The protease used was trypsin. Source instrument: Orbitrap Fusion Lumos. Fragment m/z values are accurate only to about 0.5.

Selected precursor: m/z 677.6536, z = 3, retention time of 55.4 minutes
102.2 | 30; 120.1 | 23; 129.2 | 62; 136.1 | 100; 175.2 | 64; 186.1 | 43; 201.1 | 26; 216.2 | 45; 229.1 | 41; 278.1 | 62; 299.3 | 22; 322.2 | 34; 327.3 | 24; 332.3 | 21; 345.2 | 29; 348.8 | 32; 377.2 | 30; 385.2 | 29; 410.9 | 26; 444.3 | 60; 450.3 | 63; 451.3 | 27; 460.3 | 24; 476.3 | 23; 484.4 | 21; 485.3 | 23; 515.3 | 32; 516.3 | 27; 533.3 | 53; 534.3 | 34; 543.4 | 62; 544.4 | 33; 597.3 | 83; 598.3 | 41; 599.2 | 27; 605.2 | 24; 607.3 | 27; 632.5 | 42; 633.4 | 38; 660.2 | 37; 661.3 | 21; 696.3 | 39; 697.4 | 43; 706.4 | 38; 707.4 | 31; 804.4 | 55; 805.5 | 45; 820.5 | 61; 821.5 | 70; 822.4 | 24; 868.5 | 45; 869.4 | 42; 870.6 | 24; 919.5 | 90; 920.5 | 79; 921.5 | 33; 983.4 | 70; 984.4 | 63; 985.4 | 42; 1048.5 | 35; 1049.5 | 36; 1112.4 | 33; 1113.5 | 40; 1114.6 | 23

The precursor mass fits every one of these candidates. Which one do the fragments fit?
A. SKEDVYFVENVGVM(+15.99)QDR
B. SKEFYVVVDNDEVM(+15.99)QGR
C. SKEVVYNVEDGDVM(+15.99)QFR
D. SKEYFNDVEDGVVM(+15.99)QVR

Best fit: C
Counting the matched b and y ions gives 9 for A, 5 for B, 20 for C and 11 for D.

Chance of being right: 0.99
Fragment annotation:
y1: 175.2
y2: 322.2
y3: 450.3
y4: 597.3
y4 2+: 299.3
y5: 696.3
y5 2+: 348.8
y7: 868.5
y8: 983.4
y9: 1112.4
b2: 216.2
b3: 345.2
b4: 444.3
b5: 543.4
b6: 706.4
b7: 820.5
b7 2+: 410.9
b8: 919.5
b8 2+: 460.3
b3-H2O: 327.3
immonium F: 120.1
immonium Y: 136.1
y4 iso1: 598.3